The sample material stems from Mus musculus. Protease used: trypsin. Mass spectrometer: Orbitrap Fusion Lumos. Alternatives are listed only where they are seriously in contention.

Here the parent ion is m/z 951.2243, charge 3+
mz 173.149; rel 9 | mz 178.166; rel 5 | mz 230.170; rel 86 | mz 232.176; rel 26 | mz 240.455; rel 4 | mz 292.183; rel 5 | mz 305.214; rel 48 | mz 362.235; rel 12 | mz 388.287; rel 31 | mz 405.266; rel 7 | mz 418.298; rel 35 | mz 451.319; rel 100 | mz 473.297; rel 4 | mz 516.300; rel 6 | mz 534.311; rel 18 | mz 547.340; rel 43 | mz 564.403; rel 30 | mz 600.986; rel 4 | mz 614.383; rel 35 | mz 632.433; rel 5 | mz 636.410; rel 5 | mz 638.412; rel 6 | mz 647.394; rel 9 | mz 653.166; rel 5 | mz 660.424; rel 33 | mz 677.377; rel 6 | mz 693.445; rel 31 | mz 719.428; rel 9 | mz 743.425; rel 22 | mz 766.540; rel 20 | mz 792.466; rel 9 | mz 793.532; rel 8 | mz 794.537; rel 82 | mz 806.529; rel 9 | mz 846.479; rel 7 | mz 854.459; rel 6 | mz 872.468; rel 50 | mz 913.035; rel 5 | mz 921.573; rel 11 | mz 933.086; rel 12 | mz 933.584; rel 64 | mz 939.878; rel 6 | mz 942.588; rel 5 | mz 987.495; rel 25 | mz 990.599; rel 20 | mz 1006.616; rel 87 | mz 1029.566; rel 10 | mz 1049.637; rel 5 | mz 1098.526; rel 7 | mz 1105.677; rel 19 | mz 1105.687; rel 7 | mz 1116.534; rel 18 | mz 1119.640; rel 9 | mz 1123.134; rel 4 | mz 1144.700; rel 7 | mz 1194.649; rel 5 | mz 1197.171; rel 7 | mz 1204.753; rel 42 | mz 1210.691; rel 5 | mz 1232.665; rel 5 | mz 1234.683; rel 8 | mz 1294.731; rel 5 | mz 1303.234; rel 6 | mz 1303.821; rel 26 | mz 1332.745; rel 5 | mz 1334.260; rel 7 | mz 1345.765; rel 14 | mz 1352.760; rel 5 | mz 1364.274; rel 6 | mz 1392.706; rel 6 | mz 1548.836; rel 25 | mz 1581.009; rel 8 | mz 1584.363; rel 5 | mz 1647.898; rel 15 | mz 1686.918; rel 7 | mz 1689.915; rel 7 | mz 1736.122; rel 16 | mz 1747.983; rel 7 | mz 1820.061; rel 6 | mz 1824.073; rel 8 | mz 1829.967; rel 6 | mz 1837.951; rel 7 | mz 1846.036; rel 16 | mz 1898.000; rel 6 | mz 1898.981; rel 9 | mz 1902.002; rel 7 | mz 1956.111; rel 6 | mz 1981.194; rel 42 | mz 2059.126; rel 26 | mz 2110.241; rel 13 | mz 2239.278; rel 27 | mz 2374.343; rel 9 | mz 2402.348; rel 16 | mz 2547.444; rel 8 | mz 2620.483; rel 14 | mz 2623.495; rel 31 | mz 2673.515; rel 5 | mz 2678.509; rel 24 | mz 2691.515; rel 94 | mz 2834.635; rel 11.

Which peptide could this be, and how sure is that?
(tmtpro)-GK(tmtpro)PDVVVK(tmtpro)EDEEYK(tmtpro), firm

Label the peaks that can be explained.
cleaved tag 305.214 | b(1) 362.235 | y(1) 451.319 | y(2) 614.383 | internal-K(tmtpro)ED 677.377 | y(3) 743.425 | a(2) 766.540 | b(2) 794.537 | y(4)-18 854.459 | y(4) 872.468 | b(9)^2 933.086 | internal-PDVVVK(tmtpro) 942.588 | y(5) 987.495 | b(10)^2 990.599 | b(4) 1006.616 | y(12)^2 1029.566 | y(6)-18 1098.526 | b(5) 1105.687 | y(6) 1116.534 | b(12)^2 1119.640 | b(6) 1204.753 | b(7) 1303.821 | y(7) 1548.836 | y(8) 1647.898 | b(8) 1736.122 | y(10) 1846.036

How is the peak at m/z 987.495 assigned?
At m/z 987.495: y(5), corresponding to the last 5 residues (DEEYK), charge 1+.

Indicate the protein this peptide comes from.
Acetyl-CoA acetyltransferase, mitochondrial (Acat1, Q8QZT1), residues 241 to 254.

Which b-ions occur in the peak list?
b1, b2, b4, b5, b6, b7, b8, b9, b10 and b12.